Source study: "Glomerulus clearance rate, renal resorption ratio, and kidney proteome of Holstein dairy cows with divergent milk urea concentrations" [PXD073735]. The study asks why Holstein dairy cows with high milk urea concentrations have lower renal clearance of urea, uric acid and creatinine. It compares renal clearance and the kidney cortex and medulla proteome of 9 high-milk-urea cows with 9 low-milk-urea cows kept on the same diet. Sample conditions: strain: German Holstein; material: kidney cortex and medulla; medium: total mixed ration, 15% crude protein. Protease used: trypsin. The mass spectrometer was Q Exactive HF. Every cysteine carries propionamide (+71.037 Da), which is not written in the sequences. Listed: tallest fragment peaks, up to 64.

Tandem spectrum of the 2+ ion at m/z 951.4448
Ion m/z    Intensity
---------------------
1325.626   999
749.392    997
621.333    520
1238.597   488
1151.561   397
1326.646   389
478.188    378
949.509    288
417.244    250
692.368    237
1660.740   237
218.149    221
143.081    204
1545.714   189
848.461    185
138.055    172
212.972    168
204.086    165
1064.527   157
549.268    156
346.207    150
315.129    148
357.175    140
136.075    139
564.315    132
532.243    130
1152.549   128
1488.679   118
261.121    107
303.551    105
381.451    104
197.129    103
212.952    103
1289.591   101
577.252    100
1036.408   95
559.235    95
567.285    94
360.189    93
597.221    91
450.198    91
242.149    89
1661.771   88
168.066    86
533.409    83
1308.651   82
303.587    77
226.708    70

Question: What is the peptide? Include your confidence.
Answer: AAVN[+0.9840]GYSSSDTVGAGFAQAK
Estimated confidence: confident, 99%

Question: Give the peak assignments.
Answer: y2 218.149, y3 346.207, y4 417.244, y5 564.315, y6 621.333, y7 692.368, y8 749.392, y9 848.461, y10 949.509, y11 1064.527, y12 1151.561, y13 1238.597, y14 1325.626, y15 1488.679, y16 1545.714, y17 1660.740, b2 143.081, b3 242.149, b4 357.175, b6 577.252, y12-H2O^2 567.285, b11-H2O 1036.408, a6 549.268, Imm-Y 136.075

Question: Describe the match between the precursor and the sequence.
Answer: The calculated m/z is 951.4474, so the error is -2.8 ppm.

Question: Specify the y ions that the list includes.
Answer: y2, y3, y4, y5, y6, y7, y8, y9, y10, y11, y12, y13, y14, y15, y16 and y17.

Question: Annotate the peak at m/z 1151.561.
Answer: Ion: y12. m/z: 1151.561. Corresponds to the last 12 residues (SDTVGAGFAQAK), charge 1+.